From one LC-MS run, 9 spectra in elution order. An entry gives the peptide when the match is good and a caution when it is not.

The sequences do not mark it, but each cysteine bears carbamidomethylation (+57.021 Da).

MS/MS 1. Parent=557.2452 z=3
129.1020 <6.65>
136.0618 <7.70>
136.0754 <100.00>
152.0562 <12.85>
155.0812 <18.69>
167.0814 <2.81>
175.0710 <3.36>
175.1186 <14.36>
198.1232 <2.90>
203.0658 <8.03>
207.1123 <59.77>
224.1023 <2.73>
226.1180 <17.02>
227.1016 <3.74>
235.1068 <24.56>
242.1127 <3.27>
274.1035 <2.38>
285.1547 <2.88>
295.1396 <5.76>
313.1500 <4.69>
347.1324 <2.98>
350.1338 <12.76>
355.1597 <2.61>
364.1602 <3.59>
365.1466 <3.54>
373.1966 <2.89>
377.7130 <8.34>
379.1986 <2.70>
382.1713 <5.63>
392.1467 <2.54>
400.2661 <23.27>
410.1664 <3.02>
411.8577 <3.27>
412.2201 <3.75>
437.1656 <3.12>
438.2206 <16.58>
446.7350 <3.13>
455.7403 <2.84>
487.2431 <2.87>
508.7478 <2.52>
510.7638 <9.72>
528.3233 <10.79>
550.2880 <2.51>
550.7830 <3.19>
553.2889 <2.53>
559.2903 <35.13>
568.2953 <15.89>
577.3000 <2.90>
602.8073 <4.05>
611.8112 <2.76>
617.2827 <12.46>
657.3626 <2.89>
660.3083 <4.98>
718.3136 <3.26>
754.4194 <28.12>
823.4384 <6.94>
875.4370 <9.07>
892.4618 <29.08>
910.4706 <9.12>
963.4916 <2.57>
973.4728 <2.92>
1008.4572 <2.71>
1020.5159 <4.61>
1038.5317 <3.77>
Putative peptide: YADSPGASS[Phospho]PEQPKR
Match confidence: very strong, 98%
Peak labels:
* 136.0754 = imm Y
* 155.0812 = internal PG
* 175.0710 = internal DS-CO
* 175.1186 = y1
* 198.1232 = internal QP-CO
* 203.0658 = internal DS
* 207.1123 = a2
* 224.1023 = internal SPG-H2O
* 226.1180 = internal QP
* 227.1016 = internal PE
* 235.1068 = b2
* 242.1127 = internal SPG
* 274.1035 = internal ADS
* 313.1500 = internal SPGA
* 350.1338 = b3
* 355.1597 = internal PEQ
* 377.7130 = y6²⁺
* 400.2661 = y3
* 412.2201 = y7-H3PO4²⁺
* 437.1656 = b4
* 455.7403 = y8-H3PO4²⁺
* 528.3233 = y4
* 568.2953 = y11-H3PO4²⁺
* 611.8112 = y12-H3PO4²⁺
* 617.2827 = y11²⁺
* 657.3626 = y5
* 718.3136 = y13²⁺
* 754.4194 = y6
* 823.4384 = y7-H3PO4
* 910.4706 = y8-H3PO4
* 1008.4572 = y8
* 1038.5317 = y10-H3PO4

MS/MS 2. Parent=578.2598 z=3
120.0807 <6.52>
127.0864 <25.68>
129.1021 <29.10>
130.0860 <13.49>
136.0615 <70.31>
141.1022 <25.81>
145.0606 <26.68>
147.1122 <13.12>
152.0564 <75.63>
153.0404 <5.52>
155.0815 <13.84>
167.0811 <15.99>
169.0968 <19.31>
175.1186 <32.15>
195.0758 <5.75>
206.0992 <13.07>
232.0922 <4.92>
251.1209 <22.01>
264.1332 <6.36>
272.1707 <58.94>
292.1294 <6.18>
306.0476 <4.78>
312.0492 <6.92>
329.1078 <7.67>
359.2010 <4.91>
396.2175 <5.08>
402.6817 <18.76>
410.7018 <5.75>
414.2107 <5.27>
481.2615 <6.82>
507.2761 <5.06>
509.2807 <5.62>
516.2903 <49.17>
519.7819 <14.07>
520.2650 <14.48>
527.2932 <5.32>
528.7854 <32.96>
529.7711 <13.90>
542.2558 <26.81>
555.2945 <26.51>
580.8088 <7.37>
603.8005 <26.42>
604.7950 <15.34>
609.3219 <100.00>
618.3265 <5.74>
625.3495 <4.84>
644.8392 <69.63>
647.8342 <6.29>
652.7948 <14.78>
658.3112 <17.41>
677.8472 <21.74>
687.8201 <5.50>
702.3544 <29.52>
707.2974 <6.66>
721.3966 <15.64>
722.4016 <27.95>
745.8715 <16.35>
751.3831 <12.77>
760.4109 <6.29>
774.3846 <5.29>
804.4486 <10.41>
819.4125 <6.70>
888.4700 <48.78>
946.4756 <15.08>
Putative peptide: SGSDAGEARPPT[Phospho]PASPR
Match confidence: strong, 95%
Peak labels:
* 145.0606 = b2
* 175.1186 = y1
* 232.0922 = b3
* 272.1707 = y2
* 329.1078 = b4-H2O
* 359.2010 = y3
* 414.2107 = internal GEAR
* 509.2807 = y5-H2O
* 516.2903 = y10-H3PO4²⁺
* 527.2932 = y5
* 580.8088 = y11-H3PO4²⁺
* 609.3219 = y12-H3PO4²⁺
* 644.8392 = y13-H3PO4²⁺
* 658.3112 = y12²⁺
* 702.3544 = y14-H3PO4²⁺
* 745.8715 = y15-H3PO4²⁺
* 774.3846 = y16-H3PO4²⁺

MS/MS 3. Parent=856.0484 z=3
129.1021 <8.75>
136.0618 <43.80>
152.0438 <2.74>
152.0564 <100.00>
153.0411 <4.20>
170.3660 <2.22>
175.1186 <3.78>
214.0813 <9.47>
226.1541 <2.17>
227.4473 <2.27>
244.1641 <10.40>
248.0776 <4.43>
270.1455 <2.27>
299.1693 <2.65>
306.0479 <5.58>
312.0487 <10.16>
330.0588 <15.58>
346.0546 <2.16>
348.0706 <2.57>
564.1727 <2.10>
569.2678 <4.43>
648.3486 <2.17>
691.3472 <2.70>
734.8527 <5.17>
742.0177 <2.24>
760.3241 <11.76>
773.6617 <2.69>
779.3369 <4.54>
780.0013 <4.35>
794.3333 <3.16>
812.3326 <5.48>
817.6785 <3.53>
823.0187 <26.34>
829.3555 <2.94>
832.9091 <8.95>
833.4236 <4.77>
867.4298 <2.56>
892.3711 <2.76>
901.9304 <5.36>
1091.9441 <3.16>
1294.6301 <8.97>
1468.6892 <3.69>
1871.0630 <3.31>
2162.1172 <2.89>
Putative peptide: GSSLSSESS[Phospho]PVSSPATNHSSPASTPK
Match confidence: weak, 45%
Peak labels:
* 129.1021 = y1-H2O
* 214.0813 = b3-H2O
* 226.1541 = y2-H2O
* 244.1641 = y2
* 734.8527 = y15²⁺
* 832.9091 = y17²⁺
* 867.4298 = y18-H3PO4²⁺
* 1294.6301 = y13
* 1468.6892 = y15

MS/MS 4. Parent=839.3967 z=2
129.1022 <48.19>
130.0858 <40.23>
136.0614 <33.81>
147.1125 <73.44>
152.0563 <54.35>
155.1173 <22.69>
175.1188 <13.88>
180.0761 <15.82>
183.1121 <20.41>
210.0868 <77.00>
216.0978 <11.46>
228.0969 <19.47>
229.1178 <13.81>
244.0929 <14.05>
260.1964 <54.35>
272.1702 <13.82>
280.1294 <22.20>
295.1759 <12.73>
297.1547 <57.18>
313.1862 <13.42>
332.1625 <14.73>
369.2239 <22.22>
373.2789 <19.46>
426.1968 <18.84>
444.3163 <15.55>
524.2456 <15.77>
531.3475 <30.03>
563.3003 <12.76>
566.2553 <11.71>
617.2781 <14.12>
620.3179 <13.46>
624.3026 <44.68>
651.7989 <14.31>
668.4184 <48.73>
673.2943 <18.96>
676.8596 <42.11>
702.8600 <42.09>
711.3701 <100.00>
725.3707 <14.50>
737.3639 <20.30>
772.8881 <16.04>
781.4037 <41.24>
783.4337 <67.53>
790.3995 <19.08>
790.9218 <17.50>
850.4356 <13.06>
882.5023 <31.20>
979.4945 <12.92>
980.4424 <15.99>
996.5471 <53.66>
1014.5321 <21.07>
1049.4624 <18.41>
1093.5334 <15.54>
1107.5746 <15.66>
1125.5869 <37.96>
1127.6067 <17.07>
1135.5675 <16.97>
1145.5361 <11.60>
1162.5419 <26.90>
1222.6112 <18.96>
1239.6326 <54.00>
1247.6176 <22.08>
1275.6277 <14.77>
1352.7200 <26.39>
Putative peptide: ASS[Phospho]LNENVDHSALLK
Match confidence: strong, 90%
Competing matches: AS[Phospho]SLNENVDHSALLK [very weak, 10%]
The fragments leave the site open.
Peak labels for the leading candidate:
* 129.1022 = y1-H2O
* 130.0858 = y1-NH3
* 147.1125 = y1
* 216.0978 = internal NE-CO
* 228.0969 = b3-H3PO4
* 244.0929 = internal NE
* 260.1964 = y2
* 373.2789 = y3
* 444.3163 = y4
* 531.3475 = y5
* 563.3003 = y10²⁺
* 620.3179 = y11²⁺
* 676.8596 = y12²⁺
* 711.3701 = y13-H3PO4²⁺
* 783.4337 = y7
* 790.3995 = precursor-H3PO4²⁺
* 882.5023 = y8
* 996.5471 = y9
* 1049.4624 = b10-H3PO4
* 1107.5746 = y10-H2O
* 1125.5869 = y10
* 1222.6112 = y11-NH3
* 1239.6326 = y11
* 1352.7200 = y12

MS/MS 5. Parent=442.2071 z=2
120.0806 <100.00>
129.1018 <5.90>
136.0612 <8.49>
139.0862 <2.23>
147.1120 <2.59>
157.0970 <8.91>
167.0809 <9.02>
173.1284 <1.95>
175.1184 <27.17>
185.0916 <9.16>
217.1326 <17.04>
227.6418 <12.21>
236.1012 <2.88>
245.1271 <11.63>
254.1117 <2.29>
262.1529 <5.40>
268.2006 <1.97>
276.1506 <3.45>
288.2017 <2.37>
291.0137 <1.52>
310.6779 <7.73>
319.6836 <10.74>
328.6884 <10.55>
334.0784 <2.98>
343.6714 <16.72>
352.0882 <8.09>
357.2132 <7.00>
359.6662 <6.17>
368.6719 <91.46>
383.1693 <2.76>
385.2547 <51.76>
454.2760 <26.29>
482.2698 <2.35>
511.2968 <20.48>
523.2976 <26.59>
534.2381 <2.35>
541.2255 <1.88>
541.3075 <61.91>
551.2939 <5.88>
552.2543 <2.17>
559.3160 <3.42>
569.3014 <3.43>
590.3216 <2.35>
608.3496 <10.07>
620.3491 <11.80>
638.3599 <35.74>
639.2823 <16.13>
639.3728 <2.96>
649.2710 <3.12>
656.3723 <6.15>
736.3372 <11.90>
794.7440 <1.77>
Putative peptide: FPSS[Phospho]PLR
Match confidence: very strong, 99%
Peak labels:
* 120.0806 = imm F
* 157.0970 = internal PS-CO
* 167.0809 = internal PS-H2O
* 175.1184 = y1
* 185.0916 = internal PS
* 217.1326 = a2
* 227.6418 = y4-H3PO4²⁺
* 245.1271 = b2
* 288.2017 = y2
* 319.6836 = y6-H3PO4²⁺
* 334.0784 = internal PSS[Phospho]-H2O
* 352.0882 = internal PSS[Phospho]
* 359.6662 = y6-H2O²⁺
* 368.6719 = y6²⁺
* 385.2547 = y3
* 454.2760 = y4-H3PO4
* 534.2381 = y4-H2O
* 541.3075 = y5-H3PO4
* 552.2543 = y4
* 638.3599 = y6-H3PO4
* 639.2823 = y5
* 736.3372 = y6

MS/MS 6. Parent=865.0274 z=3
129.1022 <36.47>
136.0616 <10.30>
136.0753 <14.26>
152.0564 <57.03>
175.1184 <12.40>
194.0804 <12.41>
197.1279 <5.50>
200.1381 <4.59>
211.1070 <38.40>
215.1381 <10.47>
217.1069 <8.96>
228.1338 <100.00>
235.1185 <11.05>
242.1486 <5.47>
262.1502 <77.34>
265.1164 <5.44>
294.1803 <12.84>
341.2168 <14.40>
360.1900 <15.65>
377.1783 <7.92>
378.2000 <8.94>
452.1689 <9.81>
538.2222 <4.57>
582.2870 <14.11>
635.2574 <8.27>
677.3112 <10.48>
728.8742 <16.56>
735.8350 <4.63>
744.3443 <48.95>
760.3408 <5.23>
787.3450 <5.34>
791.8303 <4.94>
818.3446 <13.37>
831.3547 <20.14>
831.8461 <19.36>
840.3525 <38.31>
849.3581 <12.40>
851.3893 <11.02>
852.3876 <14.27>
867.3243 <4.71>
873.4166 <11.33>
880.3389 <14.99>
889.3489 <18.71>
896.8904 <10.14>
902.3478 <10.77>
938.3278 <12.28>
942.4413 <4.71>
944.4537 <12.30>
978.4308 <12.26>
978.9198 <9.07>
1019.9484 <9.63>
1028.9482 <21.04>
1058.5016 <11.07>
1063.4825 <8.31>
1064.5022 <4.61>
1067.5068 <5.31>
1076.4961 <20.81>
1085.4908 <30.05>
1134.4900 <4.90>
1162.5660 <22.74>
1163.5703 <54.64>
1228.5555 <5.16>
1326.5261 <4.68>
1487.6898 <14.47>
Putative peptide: VQLTYLPHGCPKTS[Phospho]S[Phospho]EEEDSR
Match confidence: very weak, 35%
Competing matches: VQLTYLPHGCPKT[Phospho]S[Phospho]SEEEDSR [very weak, 30%]; VQLTYLPHGCPKT[Phospho]SS[Phospho]EEEDSR [very weak, 25%]
The fragments leave the site open.
Peak labels for the leading candidate:
* 136.0753 = imm Y
* 175.1184 = y1
* 200.1381 = a2
* 211.1070 = b2-NH3
* 228.1338 = b2
* 262.1502 = y2
* 341.2168 = b3
* 360.1900 = internal LTY-H2O
* 377.1783 = y3
* 378.2000 = internal LTY
* 452.1689 = internal PHGC
* 635.2574 = y5
* 889.3489 = y15-H3PO4²⁺
* 938.3278 = y15²⁺
* 1134.4900 = y19-H3PO4²⁺
* 1326.5261 = y11-H3PO4

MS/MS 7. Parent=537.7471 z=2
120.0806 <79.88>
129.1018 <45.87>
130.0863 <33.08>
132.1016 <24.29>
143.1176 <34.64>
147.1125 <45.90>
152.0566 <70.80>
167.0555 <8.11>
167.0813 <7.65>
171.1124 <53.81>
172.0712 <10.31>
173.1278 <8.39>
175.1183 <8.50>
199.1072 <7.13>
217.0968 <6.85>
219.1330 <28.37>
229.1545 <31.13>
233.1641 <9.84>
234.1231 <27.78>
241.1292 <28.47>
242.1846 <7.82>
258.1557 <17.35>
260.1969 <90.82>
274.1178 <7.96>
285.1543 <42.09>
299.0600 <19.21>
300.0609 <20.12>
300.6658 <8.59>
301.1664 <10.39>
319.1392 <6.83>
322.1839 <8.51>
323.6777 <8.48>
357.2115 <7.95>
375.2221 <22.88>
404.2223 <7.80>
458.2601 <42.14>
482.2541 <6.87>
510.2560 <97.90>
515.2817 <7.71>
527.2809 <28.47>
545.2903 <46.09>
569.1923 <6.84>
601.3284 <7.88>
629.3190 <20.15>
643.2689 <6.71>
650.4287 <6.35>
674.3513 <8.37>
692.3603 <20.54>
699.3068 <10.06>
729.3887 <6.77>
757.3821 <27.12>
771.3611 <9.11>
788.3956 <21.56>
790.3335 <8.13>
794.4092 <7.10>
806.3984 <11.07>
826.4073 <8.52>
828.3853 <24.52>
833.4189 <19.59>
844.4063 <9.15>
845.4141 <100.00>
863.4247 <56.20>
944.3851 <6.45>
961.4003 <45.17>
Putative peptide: IGNFST[Phospho]DIK
Match confidence: moderate, 75%
Competing matches: IGNFS[Phospho]TDIK [very weak, 20%]
The fragments leave the site open.
Peak labels for the leading candidate:
* 120.0806 = imm F
* 129.1018 = y1-H2O
* 130.0863 = y1-NH3
* 143.1176 = a2
* 147.1125 = y1
* 171.1124 = b2
* 172.0712 = internal GN
* 242.1846 = y2-H2O
* 260.1969 = y2
* 285.1543 = b3
* 319.1392 = internal GNF
* 357.2115 = y3-H2O
* 375.2221 = y3
* 458.2601 = y4-H3PO4
* 545.2903 = y5-H3PO4
* 643.2689 = y5
* 692.3603 = y6-H3PO4
* 790.3335 = y6
* 806.3984 = y7-H3PO4
* 863.4247 = y8-H3PO4
* 961.4003 = y8

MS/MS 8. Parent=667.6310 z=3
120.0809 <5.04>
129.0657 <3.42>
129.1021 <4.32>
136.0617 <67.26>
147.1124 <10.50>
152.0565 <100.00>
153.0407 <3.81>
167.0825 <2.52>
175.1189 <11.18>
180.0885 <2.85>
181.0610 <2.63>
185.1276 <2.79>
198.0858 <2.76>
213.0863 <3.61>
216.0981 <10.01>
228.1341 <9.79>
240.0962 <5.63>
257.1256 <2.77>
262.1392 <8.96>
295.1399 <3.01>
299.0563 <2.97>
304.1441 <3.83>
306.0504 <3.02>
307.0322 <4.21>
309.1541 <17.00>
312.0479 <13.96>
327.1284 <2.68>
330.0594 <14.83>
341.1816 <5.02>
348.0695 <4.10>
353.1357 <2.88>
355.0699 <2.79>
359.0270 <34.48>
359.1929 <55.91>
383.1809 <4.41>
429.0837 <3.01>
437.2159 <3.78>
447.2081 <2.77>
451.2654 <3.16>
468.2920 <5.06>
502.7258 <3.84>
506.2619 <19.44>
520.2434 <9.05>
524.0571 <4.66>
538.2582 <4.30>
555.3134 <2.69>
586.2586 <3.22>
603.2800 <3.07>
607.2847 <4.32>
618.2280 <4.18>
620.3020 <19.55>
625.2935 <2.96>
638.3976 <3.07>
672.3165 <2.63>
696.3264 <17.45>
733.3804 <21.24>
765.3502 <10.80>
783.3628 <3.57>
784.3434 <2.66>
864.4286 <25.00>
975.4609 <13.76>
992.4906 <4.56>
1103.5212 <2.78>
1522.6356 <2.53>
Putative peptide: T[Phospho]PQQTSASQQMLNFPDK
Match confidence: very strong, 98%
Peak labels:
* 120.0809 = imm F
* 129.1021 = y1-H2O
* 147.1124 = y1
* 262.1392 = y2
* 309.1541 = b3-H3PO4
* 341.1816 = y3-H2O
* 359.1929 = y3
* 437.2159 = b4-H3PO4
* 506.2619 = y4
* 538.2582 = b5-H3PO4
* 603.2800 = y5-NH3
* 618.2280 = b5-H2O
* 620.3020 = y5
* 625.2935 = b6-H3PO4
* 696.3264 = b7-H3PO4
* 733.3804 = y6
* 783.3628 = b8-H3PO4
* 864.4286 = y7
* 975.4609 = y8-NH3
* 992.4906 = y8
* 1103.5212 = y9-NH3

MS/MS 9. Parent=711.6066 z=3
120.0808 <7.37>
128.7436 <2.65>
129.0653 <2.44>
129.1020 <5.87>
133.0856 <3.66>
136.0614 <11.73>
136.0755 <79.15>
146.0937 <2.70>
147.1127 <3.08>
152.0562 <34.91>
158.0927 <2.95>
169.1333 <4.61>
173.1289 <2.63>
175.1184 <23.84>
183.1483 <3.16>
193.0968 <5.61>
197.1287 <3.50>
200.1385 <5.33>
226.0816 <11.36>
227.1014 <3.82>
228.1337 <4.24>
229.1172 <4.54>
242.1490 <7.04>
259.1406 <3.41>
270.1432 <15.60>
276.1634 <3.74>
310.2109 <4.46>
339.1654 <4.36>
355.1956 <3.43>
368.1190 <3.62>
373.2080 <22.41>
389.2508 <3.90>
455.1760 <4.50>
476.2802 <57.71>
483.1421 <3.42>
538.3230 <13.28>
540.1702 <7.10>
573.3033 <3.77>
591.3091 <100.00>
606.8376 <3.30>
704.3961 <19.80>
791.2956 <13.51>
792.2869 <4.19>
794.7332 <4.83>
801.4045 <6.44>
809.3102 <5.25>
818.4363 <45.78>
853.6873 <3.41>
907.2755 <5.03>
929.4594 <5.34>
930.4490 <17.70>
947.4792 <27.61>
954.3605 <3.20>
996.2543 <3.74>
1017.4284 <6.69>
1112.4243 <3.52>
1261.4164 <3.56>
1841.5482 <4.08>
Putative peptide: SS[Phospho]LSS[Phospho]NDDGYENIDSLTR
Match confidence: very weak, 30%
Competing matches: SS[Phospho]LS[Phospho]SNDDGYENIDSLTR [very weak, 25%]; S[Phospho]SLSS[Phospho]NDDGYENIDSLTR [very weak, 15%]; S[Phospho]SLS[Phospho]SNDDGYENIDSLTR [very weak, 15%]
The fragments leave the site open.
Peak labels for the leading candidate:
* 136.0755 = imm Y
* 158.0927 = y1-NH3
* 175.1184 = y1
* 200.1385 = internal NI-CO
* 228.1337 = internal NI
* 229.1172 = internal ID
* 259.1406 = y2-NH3
* 270.1432 = b3-H3PO4
* 276.1634 = y2
* 368.1190 = b3
* 389.2508 = y3
* 476.2802 = y4
* 573.3033 = y5-H2O
* 591.3091 = y5
* 704.3961 = y6
* 801.4045 = y7-NH3
* 818.4363 = y7
* 929.4594 = y8-H2O
* 930.4490 = y8-NH3
* 947.4792 = y8

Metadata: The biological material was derived from Homo sapiens. The digest was prepared with trypsin. Fragment spectra were generated by HCD and measured on Q Exactive Plus.